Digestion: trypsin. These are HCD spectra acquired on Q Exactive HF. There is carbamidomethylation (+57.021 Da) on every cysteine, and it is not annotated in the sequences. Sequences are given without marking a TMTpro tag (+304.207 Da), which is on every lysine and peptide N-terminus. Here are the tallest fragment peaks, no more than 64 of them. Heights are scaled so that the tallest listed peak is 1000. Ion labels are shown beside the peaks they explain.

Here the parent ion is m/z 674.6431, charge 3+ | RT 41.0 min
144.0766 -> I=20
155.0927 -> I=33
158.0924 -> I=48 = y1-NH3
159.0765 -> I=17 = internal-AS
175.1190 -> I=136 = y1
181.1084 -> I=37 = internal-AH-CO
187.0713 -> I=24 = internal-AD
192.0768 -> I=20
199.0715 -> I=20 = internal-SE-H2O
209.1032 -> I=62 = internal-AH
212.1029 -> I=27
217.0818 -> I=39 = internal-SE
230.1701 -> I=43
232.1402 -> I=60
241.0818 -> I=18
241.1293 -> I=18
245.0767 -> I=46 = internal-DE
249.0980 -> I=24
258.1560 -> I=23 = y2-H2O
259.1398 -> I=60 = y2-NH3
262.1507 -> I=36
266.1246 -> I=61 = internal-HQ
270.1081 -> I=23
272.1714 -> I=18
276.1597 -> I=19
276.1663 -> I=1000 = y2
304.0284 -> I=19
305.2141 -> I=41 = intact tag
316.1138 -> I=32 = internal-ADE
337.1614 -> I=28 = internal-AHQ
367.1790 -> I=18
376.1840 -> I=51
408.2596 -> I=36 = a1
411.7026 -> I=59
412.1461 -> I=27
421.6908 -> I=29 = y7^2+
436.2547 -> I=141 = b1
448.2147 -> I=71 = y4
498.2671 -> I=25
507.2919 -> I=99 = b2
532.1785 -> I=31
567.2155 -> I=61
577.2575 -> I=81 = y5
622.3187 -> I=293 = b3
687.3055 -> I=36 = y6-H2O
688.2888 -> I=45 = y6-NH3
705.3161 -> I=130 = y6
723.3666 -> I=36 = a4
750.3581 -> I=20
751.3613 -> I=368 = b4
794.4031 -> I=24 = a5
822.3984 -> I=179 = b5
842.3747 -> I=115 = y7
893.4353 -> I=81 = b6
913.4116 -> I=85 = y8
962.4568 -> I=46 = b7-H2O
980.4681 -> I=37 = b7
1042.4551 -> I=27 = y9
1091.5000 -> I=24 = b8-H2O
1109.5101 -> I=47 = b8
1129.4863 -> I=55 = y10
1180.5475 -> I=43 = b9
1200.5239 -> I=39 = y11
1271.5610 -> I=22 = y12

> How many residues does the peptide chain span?
The peptide is 16 residues long.

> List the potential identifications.
MADEAASEAHQEGDTR
Confidence: secure, 99%
Close rivals: none close

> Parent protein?
Fibrinogen alpha chain (Fga, P06399), residues 520 to 535; it is shared, with other genes numbering 1.